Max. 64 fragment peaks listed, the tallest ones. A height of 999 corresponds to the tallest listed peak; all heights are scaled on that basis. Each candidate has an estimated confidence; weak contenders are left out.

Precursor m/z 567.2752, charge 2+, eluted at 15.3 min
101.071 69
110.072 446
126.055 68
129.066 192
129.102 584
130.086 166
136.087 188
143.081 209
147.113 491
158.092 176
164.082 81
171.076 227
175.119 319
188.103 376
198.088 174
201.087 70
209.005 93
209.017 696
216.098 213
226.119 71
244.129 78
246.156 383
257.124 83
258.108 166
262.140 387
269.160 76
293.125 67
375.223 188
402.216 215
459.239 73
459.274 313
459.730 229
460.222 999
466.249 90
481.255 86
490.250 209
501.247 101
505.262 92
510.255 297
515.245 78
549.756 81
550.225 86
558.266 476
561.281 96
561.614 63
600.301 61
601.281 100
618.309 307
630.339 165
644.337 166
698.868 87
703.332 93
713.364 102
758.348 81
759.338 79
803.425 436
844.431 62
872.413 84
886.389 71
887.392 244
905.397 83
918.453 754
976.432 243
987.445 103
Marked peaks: 101.071 [Q immonium]; 129.102 [y1-H2O]; 130.086 [y1-NH3]; 147.113 [y1]; 188.103 [a2]; 198.088 [b2-H2O]; 216.098 [b2]; 244.129 [y2-H2O]; 262.140 [y2]; 375.223 [y3]; 402.216 [y7^2+]; 459.730 [y8^2+]; 490.250 [y4]; 501.247 [y9-H2O^2+]; 510.255 [y9^2+]; 558.266 [precursor-H2O^2+]; 600.301 [y5-H2O]; 601.281 [y5-NH3]; 618.309 [y5]; 803.425 [y7]; 872.413 [b8]; 918.453 [y8]; 987.445 [b9]
First choice: NTDGKQDLDK, high, 99%
Modifications: none; Intensity explained: 46%; Cleavages seen: 8 of 9; Protein: Sciellin (SCEL, O95171); Neutral mass: 1132.536 Da

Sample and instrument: Source species: Homo sapiens. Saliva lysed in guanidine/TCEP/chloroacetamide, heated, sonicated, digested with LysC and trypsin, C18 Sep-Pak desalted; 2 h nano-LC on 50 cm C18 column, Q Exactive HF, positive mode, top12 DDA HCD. Sample details: material: stimulated saliva; extract: LysC and trypsin digest; method: nano-LC C18 reversed phase, Q Exactive HF, top12 DDA HCD. The digesting enzyme was trypsin. The technique used to fragment the peptides was HCD.